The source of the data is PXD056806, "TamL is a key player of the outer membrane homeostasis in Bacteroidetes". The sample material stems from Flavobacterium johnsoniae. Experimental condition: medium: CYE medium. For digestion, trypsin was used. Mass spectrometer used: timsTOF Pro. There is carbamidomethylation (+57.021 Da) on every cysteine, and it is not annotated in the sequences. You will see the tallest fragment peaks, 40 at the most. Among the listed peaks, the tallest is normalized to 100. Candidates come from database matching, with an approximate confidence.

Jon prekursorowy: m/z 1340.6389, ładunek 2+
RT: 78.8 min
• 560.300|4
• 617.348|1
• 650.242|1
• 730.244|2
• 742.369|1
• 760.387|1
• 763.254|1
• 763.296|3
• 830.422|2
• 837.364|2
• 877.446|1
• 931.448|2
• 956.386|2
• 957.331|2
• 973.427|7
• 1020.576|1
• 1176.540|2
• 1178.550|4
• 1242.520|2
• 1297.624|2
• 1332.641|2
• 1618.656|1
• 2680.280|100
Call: LSQCCNPIPGDDVFGFVTINEGIK (very likely)
Calculated monoisotopic mass: 2679.2673 Da
Matched intensity: 83%
Bond coverage: 6 of 23
Precursor neutral mass: 2679.263 Da
Stretches of unproven order: L1-Q3, C4-N6, P7-I8, P9-D11, D12-G15, F16-I19, N20-K24
Peak annotations: 560.300: y5 | 763.296: b6 | 956.386: b8-NH3 | 973.427: b8 | 1020.576: y9 | 1176.540: y21++ | 1242.520: b11 | 2680.280: p